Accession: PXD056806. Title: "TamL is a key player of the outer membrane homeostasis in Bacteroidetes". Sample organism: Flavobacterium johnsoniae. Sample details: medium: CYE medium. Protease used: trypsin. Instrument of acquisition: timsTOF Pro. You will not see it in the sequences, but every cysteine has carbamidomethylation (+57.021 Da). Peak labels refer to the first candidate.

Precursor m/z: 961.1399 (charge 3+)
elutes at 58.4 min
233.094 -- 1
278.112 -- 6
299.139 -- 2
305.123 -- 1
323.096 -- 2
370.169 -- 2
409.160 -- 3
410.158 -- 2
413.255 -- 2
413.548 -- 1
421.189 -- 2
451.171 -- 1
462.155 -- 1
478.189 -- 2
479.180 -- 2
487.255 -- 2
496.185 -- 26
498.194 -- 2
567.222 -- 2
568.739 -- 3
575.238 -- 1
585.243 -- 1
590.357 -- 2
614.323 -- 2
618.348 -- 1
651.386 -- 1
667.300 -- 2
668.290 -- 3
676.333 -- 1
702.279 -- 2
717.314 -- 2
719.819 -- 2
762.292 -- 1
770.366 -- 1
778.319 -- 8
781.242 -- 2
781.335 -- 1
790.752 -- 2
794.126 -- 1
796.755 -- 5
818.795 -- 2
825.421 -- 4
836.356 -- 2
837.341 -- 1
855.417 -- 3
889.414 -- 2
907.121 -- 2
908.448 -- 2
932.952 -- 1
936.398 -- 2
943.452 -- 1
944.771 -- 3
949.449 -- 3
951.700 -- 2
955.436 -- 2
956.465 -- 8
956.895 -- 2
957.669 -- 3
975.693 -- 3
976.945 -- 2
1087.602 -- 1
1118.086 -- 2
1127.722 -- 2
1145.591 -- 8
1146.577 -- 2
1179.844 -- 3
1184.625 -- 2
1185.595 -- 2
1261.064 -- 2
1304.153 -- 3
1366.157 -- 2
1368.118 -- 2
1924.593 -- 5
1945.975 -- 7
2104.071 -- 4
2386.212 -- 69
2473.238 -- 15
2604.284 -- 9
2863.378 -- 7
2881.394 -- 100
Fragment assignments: 590.36 y5 | 487.26 y9^2 | 1945.98 y19 | 2104.07 y21 | 2386.21 y24 | 2473.24 y25 | 2604.28 y26 | 278.11 b2 | 409.16 b3 | 496.19 b4 | 778.32 b7 | 936.40 b9 | 1368.12 b27^2 | 956.47 y9-17 | 614.32 y12-17^2 | 1184.63 y24-18^2 | 575.24 b5-18 | 2881.39 precursor | 370.17 internal SPGQ
Potential peptides:
1. YNMSPGQGTEATISVTGTLPNGDKVTDK, probability 0.90
Modified residues: none | Calculated mass: 2880.3811 Da | Precursor mass error: +5.8 ppm | Cleavages seen: 8 of 27 | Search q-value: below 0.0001 | Precursor neutral mass: 2880.398 Da